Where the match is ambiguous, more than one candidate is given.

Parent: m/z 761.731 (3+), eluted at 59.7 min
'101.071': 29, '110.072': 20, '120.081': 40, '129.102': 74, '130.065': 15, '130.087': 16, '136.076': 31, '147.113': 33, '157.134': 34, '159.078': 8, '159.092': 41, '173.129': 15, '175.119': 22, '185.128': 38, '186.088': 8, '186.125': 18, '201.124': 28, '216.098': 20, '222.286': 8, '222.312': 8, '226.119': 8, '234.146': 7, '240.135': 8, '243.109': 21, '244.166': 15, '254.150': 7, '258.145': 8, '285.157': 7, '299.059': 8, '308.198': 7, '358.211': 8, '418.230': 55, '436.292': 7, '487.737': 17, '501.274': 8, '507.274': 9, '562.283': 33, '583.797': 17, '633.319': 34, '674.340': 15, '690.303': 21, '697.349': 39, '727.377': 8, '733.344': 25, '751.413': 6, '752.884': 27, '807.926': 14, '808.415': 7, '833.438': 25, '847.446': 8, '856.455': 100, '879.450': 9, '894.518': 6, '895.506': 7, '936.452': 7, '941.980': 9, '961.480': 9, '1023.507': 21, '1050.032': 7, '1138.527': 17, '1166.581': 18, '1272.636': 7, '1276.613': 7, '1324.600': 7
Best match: LASQGNPPLKEWQSLAGSPSSK as its M+1 isotope
Est. probability: 90%
Mods: none
Formula: C100H160N28O33
Calculated monoisotopic mass: 2281.1703 Da
Explained intensity: 52%
Cleavages seen: 12 of 21
Protein: Peroxisomal bifunctional enzyme (EHHADH, Q08426)
Position in protein: 701-722
Interpreted peaks:
'101.071': 29 "immonium Q", '110.072': 20 "n/a", '120.081': 40 "n/a", '129.102': 74 "y1-H2O", '130.065': 15 "n/a", '130.087': 16 "y1-NH3", '136.076': 31 "n/a", '147.113': 33 "y1", '157.134': 34 "a2", '159.078': 8 "n/a", '159.092': 41 "immonium W", '173.129': 15 "n/a", '175.119': 22 "n/a", '185.128': 38 "b2", '186.088': 8 "n/a", '186.125': 18 "n/a", '201.124': 28 "n/a", '216.098': 20 "int AGS", '222.286': 8 "n/a", '222.312': 8 "n/a", '226.119': 8 "n/a", '234.146': 7 "y2", '240.135': 8 "n/a", '243.109': 21 "n/a", '244.166': 15 "a3", '254.150': 7 "b3-H2O", '258.145': 8 "n/a", '285.157': 7 "n/a", '299.059': 8 "n/a", '308.198': 7 "int PPL", '358.211': 8 "n/a", '418.230': 55 "y4", '436.292': 7 "int PPLK", '487.737': 17 "n/a", '501.274': 8 "n/a", '507.274': 9 "n/a", '562.283': 33 "y6", '583.797': 17 "n/a", '633.319': 34 "y7", '674.340': 15 "n/a", '690.303': 21 "n/a", '697.349': 39 "n/a", '727.377': 8 "n/a", '733.344': 25 "n/a", '751.413': 6 "int PPLKEW", '752.884': 27 "n/a", '807.926': 14 "y15^2", '808.415': 7 "n/a", '833.438': 25 "y9", '847.446': 8 "y16-H2O^2", '856.455': 100 "y16^2", '879.450': 9 "n/a", '894.518': 6 "n/a", '895.506': 7 "n/a", '936.452': 7 "n/a", '941.980': 9 "y18^2", '961.480': 9 "y10", '1023.507': 21 "n/a", '1050.032': 7 "n/a", '1138.527': 17 "n/a", '1166.581': 18 "n/a", '1272.636': 7 "n/a", '1276.613': 7 "y12", '1324.600': 7 "n/a"

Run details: This one is from Homo sapiens. Sample details: material: liver tissue; method: LC-MS/MS, Q Exactive HF. The enzyme used for digestion was trypsin. Dissociation method: HCD.